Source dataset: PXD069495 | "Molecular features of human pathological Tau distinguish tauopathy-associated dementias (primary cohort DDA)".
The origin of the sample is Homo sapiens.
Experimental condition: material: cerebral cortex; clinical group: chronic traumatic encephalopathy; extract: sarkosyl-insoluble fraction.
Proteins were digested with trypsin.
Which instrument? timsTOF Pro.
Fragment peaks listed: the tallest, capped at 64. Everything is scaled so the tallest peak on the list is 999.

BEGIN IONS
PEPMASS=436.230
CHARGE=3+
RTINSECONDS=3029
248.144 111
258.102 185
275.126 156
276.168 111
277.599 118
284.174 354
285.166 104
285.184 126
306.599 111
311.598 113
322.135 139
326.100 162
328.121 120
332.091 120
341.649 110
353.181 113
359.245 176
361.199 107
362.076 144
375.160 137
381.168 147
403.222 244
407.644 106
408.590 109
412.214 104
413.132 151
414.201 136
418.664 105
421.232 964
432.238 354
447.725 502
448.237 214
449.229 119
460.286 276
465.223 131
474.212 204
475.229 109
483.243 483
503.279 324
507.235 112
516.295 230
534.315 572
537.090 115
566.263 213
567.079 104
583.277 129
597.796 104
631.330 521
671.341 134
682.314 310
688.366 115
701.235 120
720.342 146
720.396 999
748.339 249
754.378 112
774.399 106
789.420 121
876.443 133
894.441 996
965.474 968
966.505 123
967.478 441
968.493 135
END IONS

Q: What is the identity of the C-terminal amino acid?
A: Residue: lysine (K).

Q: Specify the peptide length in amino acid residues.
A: The peptide has 10 residues.

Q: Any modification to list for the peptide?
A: The answer is yes: propionamide on C5.

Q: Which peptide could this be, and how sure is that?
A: LDIAC(+71.04)WIHHK
P(correct): 0.99
Runners-up: none in contention

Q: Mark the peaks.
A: 284.174 (y2 +HK) | 421.232 (y3 +H) | 534.315 (y4 +I) | 720.396 (y5 +W) | 894.441 (y6 +C(+71.04)) | 447.725 (y6++) | 965.474 (y7 +A) | 483.243 (y7++) | 403.222 (y3-H2O)

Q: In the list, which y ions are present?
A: y2, y3, y4, y5, y6 and y7.

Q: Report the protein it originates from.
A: Cathepsin D (CTSD, P07339), residues 113 to 122.

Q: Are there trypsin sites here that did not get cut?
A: It has none.

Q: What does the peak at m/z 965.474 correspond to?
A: The peak at m/z 965.474 comes from y7, that is, the last 7 residues (ACWIHHK), charge 1+.